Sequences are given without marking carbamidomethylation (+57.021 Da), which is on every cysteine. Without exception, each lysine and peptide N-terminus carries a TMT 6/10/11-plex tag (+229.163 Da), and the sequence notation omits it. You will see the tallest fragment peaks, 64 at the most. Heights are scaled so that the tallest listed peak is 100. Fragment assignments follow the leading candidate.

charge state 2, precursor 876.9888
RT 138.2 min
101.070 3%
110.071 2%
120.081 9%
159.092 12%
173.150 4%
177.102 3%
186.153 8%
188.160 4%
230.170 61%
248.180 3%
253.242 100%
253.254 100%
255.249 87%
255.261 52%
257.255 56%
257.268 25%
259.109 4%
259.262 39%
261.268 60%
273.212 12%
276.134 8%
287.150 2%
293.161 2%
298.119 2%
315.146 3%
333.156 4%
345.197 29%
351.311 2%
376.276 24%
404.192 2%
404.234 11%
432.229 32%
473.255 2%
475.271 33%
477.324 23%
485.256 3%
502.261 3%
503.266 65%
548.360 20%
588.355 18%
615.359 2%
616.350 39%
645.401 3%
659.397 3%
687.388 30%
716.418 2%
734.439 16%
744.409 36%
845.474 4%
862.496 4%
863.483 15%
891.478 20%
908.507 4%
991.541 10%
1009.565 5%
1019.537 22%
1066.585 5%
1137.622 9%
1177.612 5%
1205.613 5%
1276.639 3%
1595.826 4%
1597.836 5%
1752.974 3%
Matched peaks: {"376.276": "y1", "477.324": "y2", "548.360": "y3", "734.439": "y4", "862.496": "y5", "1009.565": "y6", "1066.585": "y7", "1137.622": "y8", "345.197": "b1", "432.229": "b2", "503.266": "b3", "616.350": "b4", "687.388": "b5", "744.409": "b6", "891.478": "b7", "1019.537": "b8", "1205.613": "b9", "845.474": "y5-NH3", "485.256": "b3-H2O", "404.234": "a2", "475.271": "a3", "588.355": "a4", "659.397": "a5", "716.418": "a6", "863.483": "a7", "991.541": "a8", "1177.612": "a9", "1752.974": "precursor", "276.134": "internal AGF", "333.156": "internal GFQ", "404.192": "internal AGFQ", "101.070": "imm Q", "120.081": "imm F", "159.092": "imm W", "230.170": "whole tag"}
Proposed sequence: DSAIAGFQWATK (0.99)
PTMs: only the fixed ones; Formula: C75[13C]8H127N17[15N]2O22; Theoretical neutral mass: 1751.9612 Da; Precursor error: +1.0 ppm; Matched intensity: 50%; Bond coverage: 11 of 11; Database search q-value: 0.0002; Source protein: Elongation factor 2 (MGAL_10B026869, A0A8B6EYD8); Location: 661-672; Observed mass: 1751.963 Da; Stretches of unproven order: none

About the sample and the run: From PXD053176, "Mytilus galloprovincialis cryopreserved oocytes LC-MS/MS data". Biological source: Mytilus galloprovincialis. Proteins were proteolysed with trypsin. MS/MS acquired on LTQ Orbitrap Elite.